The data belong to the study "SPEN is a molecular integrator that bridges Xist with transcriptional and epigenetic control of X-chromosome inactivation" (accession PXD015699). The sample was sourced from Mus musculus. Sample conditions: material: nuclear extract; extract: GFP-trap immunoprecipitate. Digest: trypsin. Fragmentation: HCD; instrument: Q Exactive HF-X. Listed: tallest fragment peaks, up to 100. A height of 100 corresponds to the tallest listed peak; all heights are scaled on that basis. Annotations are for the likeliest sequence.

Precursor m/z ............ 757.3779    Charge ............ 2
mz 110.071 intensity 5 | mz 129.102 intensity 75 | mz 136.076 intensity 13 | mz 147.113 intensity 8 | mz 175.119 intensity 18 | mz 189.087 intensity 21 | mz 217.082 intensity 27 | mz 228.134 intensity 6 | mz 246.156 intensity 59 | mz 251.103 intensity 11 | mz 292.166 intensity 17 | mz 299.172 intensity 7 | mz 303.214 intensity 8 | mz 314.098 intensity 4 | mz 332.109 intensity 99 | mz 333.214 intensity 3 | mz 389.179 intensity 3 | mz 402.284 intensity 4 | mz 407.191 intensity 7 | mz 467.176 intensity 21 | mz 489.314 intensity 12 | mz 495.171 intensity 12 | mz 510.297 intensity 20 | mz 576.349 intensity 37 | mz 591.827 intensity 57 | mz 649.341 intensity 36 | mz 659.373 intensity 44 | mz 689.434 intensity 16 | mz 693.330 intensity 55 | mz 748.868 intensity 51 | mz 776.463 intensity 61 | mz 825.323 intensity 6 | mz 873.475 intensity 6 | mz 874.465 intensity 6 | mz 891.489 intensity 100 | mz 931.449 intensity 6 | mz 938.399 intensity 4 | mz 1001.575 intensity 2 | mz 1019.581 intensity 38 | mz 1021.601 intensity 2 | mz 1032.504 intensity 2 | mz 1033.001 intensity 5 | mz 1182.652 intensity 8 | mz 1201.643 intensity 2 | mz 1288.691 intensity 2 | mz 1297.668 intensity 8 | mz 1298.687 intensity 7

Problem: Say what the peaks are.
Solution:
147.113 y1 +K
303.214 y2 +R
402.284 y3 +V
489.314 y4 +S
576.349 y5 +S
689.434 y6 +I
776.463 y7 +S
891.489 y8 +D
1019.581 y9 +K
510.297 y9++
1182.652 y10 +Y
591.827 y10++
1297.668 y11 +D
649.341 y11++
217.082 b2 +SE
332.109 b3 +D
495.171 b4 +Y
825.323 b7 +KDS
938.399 b8 +I
129.102 y1-H2O
873.475 y8-H2O
874.465 y8-NH3
1001.575 y9-H2O
314.098 b3-H2O
189.087 a2
467.176 a4
748.868 p-NH3++
292.166 int(YK)
407.191 int(DYK)
136.076 Imm-Y

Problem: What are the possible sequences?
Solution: {"SEDYKDSISSVRK": "confident, 99%"}